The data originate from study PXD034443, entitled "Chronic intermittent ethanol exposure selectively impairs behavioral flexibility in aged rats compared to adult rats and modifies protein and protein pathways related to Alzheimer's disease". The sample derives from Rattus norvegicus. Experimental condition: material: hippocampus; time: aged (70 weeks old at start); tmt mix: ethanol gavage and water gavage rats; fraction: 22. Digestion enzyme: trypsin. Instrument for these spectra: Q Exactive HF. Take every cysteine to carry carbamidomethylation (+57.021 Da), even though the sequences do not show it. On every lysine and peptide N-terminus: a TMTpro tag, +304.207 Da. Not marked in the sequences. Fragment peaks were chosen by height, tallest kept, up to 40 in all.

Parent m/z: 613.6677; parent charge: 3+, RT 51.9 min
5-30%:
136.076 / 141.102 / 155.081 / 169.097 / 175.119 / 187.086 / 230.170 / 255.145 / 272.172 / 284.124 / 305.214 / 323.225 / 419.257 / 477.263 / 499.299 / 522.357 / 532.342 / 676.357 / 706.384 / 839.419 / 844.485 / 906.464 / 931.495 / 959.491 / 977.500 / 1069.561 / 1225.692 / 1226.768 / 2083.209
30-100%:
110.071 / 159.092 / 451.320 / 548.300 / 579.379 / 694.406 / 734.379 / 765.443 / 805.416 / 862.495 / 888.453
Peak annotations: 141.102 int. AP-CO, 159.092 immonium W, 169.097 int. AP, 284.124 int. PAD, 305.214 intact tag, 451.320 y1, 477.263 b2, 522.357 y2, 548.300 b3, 579.379 y3, 694.406 y4, 706.384 a4, 734.379 b4, 765.443 y5, 805.416 b5, 844.485 y6-H2O, 862.495 y6, 888.453 b6-H2O, 906.464 b6, 959.491 b7-H2O, 977.500 b7
Leading candidate: GDAWATAPADGAK
Probability: 0.99
Mods: only the fixed ones
Calculated mass: 1837.9820 Da
Explained intensity: 74%
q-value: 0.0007
Protein match: VPS10 domain-containing receptor SorCS3 (Sorcs3, D4A2I9)
Location: 140-152
Measured neutral mass: 1837.981 Da